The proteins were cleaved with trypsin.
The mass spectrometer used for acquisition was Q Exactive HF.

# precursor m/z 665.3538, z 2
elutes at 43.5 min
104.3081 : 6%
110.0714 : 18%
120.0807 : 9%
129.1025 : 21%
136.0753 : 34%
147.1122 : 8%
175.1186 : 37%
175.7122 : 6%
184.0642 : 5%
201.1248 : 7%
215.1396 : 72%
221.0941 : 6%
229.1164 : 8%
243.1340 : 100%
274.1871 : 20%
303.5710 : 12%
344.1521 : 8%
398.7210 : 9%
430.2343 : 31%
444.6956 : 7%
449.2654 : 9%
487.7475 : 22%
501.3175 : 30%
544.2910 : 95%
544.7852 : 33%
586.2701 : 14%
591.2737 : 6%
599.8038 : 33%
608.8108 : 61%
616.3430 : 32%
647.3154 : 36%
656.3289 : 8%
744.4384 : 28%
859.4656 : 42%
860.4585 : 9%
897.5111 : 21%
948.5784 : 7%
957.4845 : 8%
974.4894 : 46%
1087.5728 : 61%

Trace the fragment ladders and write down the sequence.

The neutral mass of the precursor (m/z 665.3538, 2+) is 1328.693 Da.

y ions in order from the C-terminus, measured from water plus a proton (19.018):
y1 175.1186: +156.1008 = R
y2 274.1871: +99.0685 = V
y4 501.3175: +227.1304 = a gap, perhaps A + R, or L/I + N, or Q + V
y5 616.3430: +115.0255 = D
y6 744.4384: +128.0954 = K
y7 859.4656: +115.0272 = D
y8 974.4894: +115.0238 = D
y9 1087.5728: +113.0834 = L/I
Gap between the last y ion and the whole peptide (MH+): 242.13 = a gap, perhaps E + L/I, or K + N

We read the b series from the N-terminus, starting from a proton (1.007):
b2 243.1340: +242.1267 = a gap, perhaps E + L/I, or K + N
b ion 586.2701: +343.1361 = a gap, left open

That gives (242.1267 Da)LDDKD(227.1304 Da)VR; these steps do not settle the rest. Each L may be isoleucine.

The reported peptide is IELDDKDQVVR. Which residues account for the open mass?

- IE: calculated 242.127, observed 242.1267
- QV: calculated 227.127, observed 227.1304
Peptide mass: 1328.694 Da (calculated).

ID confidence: 0.99
Fragment matches: 175.1186 [y1], 201.1248 [internal-LD-CO], 215.1396 [a2], 229.1164 [internal-LD], 243.1340 [b2], 274.1871 [y2], 430.2343 [y7(2+)], 487.7475 [y8(2+)], 501.3175 [y4], 544.2910 [y9(2+)], 586.2701 [b5], 599.8038 [y10-H2O(2+)], 608.8108 [y10(2+)], 616.3430 [y5], 744.4384 [y6], 859.4656 [y7], 974.4894 [y8], 1087.5728 [y9]